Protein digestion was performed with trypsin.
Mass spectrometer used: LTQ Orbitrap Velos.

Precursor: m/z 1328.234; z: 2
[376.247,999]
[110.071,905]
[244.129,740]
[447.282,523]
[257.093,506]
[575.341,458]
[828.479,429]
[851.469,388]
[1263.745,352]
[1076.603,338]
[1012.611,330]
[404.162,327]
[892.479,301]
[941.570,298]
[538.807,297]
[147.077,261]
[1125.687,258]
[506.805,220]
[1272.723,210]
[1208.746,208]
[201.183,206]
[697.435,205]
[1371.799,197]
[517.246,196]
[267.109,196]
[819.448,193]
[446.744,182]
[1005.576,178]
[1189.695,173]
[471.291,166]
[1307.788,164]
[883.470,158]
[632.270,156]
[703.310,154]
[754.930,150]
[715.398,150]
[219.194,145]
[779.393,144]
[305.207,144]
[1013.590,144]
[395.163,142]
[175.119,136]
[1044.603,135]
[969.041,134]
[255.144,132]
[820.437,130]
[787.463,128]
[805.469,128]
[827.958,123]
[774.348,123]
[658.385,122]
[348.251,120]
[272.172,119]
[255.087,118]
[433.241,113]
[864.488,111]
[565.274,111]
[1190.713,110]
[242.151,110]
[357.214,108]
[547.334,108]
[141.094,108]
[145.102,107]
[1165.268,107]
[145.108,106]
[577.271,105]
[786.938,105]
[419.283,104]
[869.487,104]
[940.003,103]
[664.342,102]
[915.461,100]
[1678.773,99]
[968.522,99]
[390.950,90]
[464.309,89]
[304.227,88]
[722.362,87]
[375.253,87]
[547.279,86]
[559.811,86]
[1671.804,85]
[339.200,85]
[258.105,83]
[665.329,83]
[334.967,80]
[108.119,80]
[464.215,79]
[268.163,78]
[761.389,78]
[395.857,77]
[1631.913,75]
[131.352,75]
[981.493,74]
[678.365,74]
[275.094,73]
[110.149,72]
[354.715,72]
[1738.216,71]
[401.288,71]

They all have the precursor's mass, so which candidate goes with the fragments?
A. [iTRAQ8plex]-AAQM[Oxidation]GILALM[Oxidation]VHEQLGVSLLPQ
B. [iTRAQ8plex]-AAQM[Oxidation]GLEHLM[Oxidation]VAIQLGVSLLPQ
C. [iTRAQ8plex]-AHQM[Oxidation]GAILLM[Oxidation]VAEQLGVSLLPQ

A, sequence [iTRAQ8plex]-AAQM[Oxidation]GILALM[Oxidation]VHEQLGVSLLPQ.

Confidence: 99%
Matched peaks:
  147.077 y1
  244.129 y2
  357.214 y3
  376.247 b1
  447.282 b2
  575.341 b3
  779.393 b5
  892.479 b6
  1005.576 b7
  1076.603 b8
  1189.695 b9
  786.938 b12 2+
  851.469 b13 2+
  339.200 y3-H2O
  658.385 b4-CH4SO
  761.389 b5-H2O
  941.570 b7-CH4SO
  1012.611 b8-CH4SO
  1125.687 b9-CH4SO
  1272.723 b10-CH4SO
  1371.799 b11-CH4SO
  348.251 a1
  864.488 a6
  404.162 int. AQM[Oxidation]G
  110.071 Imm-H